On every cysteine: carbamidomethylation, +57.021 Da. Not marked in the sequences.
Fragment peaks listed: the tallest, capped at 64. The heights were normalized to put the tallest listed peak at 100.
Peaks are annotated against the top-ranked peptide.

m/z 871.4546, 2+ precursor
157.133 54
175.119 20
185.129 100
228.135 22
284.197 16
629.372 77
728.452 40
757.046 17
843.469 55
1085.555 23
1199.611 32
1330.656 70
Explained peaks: {"157.133": "a2", "175.119": "y1", "185.129": "b2", "228.135": "int(VQ)", "284.197": "b3", "629.372": "y6", "728.452": "y7", "843.469": "y8", "1085.555": "y10", "1199.611": "y11", "1330.656": "y12"}
Plausible peptides: {"AIVQMNNQDVGGQLVR": "almost certain"}
Elemental formula: C72H124N24O24S
Matched intensity: 97%
Cleavages seen: 9 of 15
Protein match: Cytotoxic granule-associated RNA binding protein tiar-1 (tiar-1, Q95QV8)
Residues: 291-306
Species: Caenorhabditis elegans
Precursor neutral mass: 1740.895 Da
Residues whose order the peaks leave open: A1-I2, N7-Q8, G11-V15

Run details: This one is from Caenorhabditis elegans. Sample details: material: whole animals, neuronal proteins labelled by TurboID; genotype: pkc-1(nj3) loss of function; pan-neuronal TurboID; time: young adult; extract: streptavidin-enriched proteins, total peptides. The enzyme used for digestion was trypsin. Run on Q Exactive HF, fragmented with HCD.